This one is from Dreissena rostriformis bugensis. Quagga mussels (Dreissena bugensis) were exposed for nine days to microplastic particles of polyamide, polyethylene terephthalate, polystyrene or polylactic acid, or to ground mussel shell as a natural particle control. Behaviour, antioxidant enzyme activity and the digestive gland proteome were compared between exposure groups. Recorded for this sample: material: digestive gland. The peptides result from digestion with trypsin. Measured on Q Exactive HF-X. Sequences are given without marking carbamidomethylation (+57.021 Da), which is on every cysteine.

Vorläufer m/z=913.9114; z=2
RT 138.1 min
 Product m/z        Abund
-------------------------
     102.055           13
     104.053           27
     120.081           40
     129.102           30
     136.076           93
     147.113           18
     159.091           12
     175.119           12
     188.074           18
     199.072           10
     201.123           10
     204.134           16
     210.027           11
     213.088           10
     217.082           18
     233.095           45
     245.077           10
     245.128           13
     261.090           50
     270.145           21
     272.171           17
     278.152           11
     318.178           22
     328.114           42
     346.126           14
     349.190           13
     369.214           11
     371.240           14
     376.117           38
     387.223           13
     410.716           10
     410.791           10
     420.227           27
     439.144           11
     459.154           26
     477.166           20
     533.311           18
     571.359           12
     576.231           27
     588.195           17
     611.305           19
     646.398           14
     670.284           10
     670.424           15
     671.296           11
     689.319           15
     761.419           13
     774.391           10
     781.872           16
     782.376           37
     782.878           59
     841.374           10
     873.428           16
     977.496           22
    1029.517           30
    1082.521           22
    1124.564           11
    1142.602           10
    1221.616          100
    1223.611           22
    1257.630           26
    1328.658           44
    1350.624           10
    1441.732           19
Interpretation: MEDTEPFSEDLLAAMK
Assignment confidence: confident
Other contenders: none
Theoretical neutral mass: 1825.8114 Da; Mass error: -1.7 ppm; Bond coverage: 13 of 15; Observed mass: 1825.808 Da; Order not fixed by the main ion series: M1-E2, S8-E9
Annotated peaks: [(147.113, "y(1)"), (278.152, "y(2)"), (349.190, "y(3)"), (420.227, "y(4)"), (533.311, "y(5)"), (646.398, "y(6)"), (761.419, "y(7)"), (977.496, "y(9)"), (1124.564, "y(10)"), (1221.616, "y(11)"), (261.090, "b(2)"), (376.117, "b(3)"), (477.166, "b(4)"), (129.102, "y(1)-H2O"), (459.154, "b(4)-H2O"), (588.195, "b(5)-H2O"), (233.095, "a(2)"), (328.114, "int. EDT-H2O"), (346.126, "int. EDT"), (576.231, "int. PFSED"), (102.055, "Imm-E"), (104.053, "Imm-M"), (120.081, "Imm-F")]